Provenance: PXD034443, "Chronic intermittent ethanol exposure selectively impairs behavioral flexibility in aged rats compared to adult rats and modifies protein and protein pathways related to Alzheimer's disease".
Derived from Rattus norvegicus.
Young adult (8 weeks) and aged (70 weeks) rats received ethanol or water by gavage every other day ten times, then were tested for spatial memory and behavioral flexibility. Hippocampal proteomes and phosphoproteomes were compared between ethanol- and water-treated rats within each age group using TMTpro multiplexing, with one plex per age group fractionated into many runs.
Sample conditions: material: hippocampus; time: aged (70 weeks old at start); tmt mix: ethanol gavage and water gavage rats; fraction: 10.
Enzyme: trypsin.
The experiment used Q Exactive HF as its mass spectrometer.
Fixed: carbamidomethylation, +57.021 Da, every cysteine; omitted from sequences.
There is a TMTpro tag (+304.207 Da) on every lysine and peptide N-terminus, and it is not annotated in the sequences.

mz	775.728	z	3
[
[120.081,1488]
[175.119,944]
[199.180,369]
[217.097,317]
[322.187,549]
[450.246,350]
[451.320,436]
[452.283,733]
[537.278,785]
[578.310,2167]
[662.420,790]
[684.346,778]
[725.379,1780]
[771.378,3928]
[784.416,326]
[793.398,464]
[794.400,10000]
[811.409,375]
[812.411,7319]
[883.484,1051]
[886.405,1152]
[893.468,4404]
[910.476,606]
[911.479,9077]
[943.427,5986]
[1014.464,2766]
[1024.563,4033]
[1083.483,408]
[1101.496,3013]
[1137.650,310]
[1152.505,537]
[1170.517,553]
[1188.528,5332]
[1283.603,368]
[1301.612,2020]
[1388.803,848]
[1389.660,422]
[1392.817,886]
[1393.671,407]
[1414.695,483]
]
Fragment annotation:
175.119	y1
322.187	y2
450.246	y3
537.278	y4
684.346	y5
771.378	y6
886.405	y7
943.427	y8
1014.464	y9
1101.496	y10
1188.528	y11
1301.612	y12
1414.695	y13
578.310	b3
725.379	b4
812.411	b5
911.479	b6
1024.563	b7
1137.650	b8
1083.483	y10-H2O
1170.517	y11-H2O
1283.603	y12-H2O
794.400	b5-H2O
893.468	b6-H2O
784.416	a5
883.484	a6
120.081	imm F
Putative peptide: GTDFSVLLSSAGDSFSQFR
Est. probability: 99%
From protein: Apoptosis, caspase activation inhibitor (Predicted), isoform CRA_a (Aven, A6HP55)
Neutral mass: 2324.162 Da